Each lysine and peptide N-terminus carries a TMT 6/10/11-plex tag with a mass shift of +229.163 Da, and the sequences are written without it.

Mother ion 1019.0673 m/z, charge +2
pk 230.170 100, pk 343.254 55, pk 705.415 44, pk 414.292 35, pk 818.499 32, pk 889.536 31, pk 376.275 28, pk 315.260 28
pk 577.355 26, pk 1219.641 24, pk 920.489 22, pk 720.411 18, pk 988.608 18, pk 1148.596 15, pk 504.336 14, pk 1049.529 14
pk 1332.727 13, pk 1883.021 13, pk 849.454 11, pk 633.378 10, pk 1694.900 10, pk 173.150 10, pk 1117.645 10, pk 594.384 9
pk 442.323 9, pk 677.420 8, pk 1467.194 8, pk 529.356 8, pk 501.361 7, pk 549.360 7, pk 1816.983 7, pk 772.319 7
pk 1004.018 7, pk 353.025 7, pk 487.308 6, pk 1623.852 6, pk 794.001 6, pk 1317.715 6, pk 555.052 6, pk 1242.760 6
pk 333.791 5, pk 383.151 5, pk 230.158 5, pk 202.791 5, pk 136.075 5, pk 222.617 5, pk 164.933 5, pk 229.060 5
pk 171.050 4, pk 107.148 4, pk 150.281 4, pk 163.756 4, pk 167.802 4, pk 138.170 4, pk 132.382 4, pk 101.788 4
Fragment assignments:
- imm. Y, 136.075
- tag ion, 230.170
- a1, 315.260
- b1, 343.254
- y1, 376.275
- b2, 414.292
- y2-NH3, 487.308
- y2, 504.336
- a3, 549.360
- b3, 577.355
- y3, 633.378
- a4, 677.420
- b4, 705.415
- y4, 720.411
- b5, 818.499
- y5, 849.454
- b6, 889.536
- y6, 920.489
- b7, 988.608
- y7, 1049.529
- b8, 1117.645
- y8, 1148.596
- y9, 1219.641
- b10, 1317.715
- y10, 1332.727
- y12, 1623.852
- y13, 1694.900
Candidate sequences:
#1 IAYQLAVEAESEQK (near certain, 99%)
Mods: only the fixed ones | Molecular formula: C85[13C]8H151N19[15N]2O29 | Monoisotopic mass: 2036.1196 Da | Error: +0.2 ppm | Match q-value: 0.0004 | Species: Canis lupus | Precursor neutral mass: 2036.120 Da

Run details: Origin (species): Canis lupus familiaris. Sample details: strain: MDCK-II. Enzyme: trypsin. Source instrument: Orbitrap Fusion Lumos.